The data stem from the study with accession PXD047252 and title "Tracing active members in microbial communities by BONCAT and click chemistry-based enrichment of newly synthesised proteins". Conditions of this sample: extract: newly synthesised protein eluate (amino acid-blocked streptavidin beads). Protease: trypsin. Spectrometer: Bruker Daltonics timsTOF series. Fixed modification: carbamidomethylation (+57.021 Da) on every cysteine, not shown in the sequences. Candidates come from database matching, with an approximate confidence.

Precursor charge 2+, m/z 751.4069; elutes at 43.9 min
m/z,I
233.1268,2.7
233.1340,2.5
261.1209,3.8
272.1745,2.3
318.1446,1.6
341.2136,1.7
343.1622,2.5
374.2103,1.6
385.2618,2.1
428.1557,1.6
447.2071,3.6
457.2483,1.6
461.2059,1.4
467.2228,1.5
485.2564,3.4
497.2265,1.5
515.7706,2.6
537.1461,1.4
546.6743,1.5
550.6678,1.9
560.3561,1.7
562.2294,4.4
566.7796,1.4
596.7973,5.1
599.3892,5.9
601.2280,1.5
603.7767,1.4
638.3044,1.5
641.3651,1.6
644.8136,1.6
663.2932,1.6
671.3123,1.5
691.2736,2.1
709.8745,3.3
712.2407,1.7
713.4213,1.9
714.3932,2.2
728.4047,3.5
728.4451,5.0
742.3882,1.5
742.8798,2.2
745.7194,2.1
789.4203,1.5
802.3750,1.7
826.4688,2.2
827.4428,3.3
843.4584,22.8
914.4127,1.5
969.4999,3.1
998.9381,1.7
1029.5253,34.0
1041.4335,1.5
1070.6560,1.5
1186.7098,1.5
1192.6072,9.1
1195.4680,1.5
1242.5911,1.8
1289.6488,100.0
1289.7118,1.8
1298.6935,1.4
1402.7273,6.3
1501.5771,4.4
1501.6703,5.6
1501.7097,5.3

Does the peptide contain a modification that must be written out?
Yes - deamidation on N6.

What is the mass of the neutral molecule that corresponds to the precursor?
1500.799 Da, found by subtracting 1.00728 from the m/z and multiplying the difference by 2.

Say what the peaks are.
272.17 y2; 385.26 y3; 599.39 y5; 843.46 y7; 1029.53 y8; 1192.61 y9; 596.80 y9(2+); 1289.65 y10; 1402.73 y11; 742.39 prec-18(2+); 742.88 prec-17(2+); 374.21 int. IPY; 447.21 int. PYW; 562.23 int. PYWN[Deamidated]; 691.27 int. PYWN[Deamidated]E

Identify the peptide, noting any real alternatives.
VIPYWN[Deamidated]ETILPR
Posterior probability: 95%
Not ruled out: none close

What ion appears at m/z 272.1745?
The peak at m/z 272.1745 belongs to y2, i.e. the last 2 residues (PR), charge 1+.

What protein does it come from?
2,3-bisphosphoglycerate-dependent phosphoglycerate mutase (gpmA, P62709, Escherichia coli), residues 161 to 172.

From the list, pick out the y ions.
y2, y3, y5, y7, y8, y9, y10 and y11.

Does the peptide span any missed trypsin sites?
No missed cleavages.